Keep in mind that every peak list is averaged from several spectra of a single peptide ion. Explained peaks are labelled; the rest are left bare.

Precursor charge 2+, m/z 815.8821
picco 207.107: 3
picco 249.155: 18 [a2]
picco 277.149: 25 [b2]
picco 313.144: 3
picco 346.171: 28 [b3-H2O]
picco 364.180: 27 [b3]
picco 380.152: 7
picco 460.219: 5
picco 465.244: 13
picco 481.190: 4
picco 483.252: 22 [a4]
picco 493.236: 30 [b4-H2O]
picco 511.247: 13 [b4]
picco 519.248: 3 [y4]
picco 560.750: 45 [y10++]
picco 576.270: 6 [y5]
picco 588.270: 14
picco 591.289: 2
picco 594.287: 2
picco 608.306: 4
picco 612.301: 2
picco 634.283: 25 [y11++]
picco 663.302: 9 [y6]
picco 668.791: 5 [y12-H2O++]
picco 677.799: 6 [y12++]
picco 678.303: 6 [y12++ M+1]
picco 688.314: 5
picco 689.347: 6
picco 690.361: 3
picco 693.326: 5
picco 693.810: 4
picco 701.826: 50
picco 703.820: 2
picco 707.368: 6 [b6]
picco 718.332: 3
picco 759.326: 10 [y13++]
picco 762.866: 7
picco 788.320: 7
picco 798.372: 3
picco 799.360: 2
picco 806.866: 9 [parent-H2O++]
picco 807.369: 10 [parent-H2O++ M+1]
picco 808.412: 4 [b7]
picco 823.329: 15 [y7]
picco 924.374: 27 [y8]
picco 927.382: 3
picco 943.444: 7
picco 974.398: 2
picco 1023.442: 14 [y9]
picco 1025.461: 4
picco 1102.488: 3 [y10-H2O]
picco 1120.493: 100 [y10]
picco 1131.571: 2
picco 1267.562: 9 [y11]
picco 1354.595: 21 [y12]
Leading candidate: IYSFPVTC[Carbamidomethyl]SGGEWK
Certainty: 99%
Close rivals: none close
Modified residues: carbamidomethylation on C8; Formula: C75H107N17O22S; Monoisotopic mass: 1629.7497 Da; Protein: Malate dehydrogenase, cytoplasmic (Q08062); Protein positions: 285-298; Organism: Zea mays; Stretches of unproven order: G11-K14

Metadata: The analysed material came from Zea mays. Fragmentation used: CID.